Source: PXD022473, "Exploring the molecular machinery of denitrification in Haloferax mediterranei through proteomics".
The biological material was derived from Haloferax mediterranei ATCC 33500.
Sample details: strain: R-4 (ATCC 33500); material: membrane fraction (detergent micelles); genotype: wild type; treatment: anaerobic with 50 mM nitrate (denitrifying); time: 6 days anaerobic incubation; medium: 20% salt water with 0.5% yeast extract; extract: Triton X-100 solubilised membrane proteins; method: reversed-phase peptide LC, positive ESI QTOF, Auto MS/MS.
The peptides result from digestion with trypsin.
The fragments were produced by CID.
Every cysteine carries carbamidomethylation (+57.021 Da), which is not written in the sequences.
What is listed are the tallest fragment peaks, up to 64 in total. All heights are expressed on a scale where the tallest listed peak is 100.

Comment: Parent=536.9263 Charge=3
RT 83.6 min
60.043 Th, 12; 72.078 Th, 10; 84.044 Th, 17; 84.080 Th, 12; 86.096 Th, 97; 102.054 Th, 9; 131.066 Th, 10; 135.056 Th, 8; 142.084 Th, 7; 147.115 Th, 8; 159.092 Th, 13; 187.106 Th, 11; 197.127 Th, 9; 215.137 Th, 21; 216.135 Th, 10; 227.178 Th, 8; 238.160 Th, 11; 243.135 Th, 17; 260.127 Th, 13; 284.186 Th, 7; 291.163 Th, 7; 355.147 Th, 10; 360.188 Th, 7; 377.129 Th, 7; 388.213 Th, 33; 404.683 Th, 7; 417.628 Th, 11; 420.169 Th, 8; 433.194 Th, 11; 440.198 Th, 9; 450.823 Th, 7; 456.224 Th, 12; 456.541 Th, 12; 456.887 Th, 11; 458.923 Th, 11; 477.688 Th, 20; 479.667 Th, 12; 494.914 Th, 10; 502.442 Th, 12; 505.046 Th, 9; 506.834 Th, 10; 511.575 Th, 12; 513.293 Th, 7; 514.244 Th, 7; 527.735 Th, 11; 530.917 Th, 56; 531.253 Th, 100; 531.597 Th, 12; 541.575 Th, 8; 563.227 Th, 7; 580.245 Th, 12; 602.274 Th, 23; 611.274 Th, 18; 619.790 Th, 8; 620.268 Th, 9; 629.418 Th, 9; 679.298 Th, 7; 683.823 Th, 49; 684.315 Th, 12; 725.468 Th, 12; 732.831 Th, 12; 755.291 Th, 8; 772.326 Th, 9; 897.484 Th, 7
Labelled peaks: -
Peptide candidates: unassigned
Precursor neutral mass: 1607.757 Da